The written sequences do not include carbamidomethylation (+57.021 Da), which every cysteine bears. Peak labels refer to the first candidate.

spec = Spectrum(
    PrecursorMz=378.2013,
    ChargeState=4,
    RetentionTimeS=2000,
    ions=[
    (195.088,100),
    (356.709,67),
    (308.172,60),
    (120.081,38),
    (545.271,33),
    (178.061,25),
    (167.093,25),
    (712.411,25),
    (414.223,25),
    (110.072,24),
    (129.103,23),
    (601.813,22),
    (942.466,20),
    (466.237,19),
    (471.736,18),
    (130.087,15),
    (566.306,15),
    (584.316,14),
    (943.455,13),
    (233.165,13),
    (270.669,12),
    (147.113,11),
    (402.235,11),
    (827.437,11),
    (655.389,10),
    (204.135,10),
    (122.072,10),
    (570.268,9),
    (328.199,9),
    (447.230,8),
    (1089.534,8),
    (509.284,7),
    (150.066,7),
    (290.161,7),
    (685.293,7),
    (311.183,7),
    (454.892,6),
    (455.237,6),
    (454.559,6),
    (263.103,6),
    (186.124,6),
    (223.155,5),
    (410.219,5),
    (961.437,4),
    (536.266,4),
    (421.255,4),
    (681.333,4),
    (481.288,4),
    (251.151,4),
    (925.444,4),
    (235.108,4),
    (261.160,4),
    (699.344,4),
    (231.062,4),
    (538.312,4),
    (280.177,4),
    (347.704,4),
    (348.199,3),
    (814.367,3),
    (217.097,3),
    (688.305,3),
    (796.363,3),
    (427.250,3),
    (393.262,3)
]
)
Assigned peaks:
imm(H)	110.072
imm(F)	120.081
y1-H2O	129.103
y1-NH3	130.087
y1	147.113
internal GH-CO	167.093
y2-H2O	186.124
internal GH	195.088
y2	204.135
internal HI-CO	223.155
internal DD	231.062
internal IF-CO	233.165
internal FD-CO	235.108
internal HI	251.151
internal IF	261.160
internal FD	263.103
y5-H2O^2+	270.669
a3	280.177
b3-H2O	290.161
b3	308.172
internal GPR	311.183
y6^2+	328.199
y7-H2O^2+	347.704
y7-NH3^2+	348.199
y7^2+	356.709
a4	393.262
y4	402.235
y8^2+	414.223
b4	421.255
y12^3+	447.230
y13^3+	466.237
y9^2+	471.736
internal PRPTG	509.284
y10-H2O^2+	536.266
y10^2+	545.271
y11^2+	601.813
y6	655.389
y7	712.411
y8	827.437
y9-NH3	925.444
y9	942.466
y10	1089.534
Peptide call: LGHIFDDGPRPTGK [almost certain]
Matched intensity: 81%; Bonds covered: 11 of 13; Protein match: Methionine-R-sulfoxide reductase B3 (MSRB3, Q8IXL7); Measured neutral mass: 1508.776 Da; Order not fixed by the main ion series: P9-R10, P11-T12

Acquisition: Organism of origin: Homo sapiens. Fragmentation by HCD.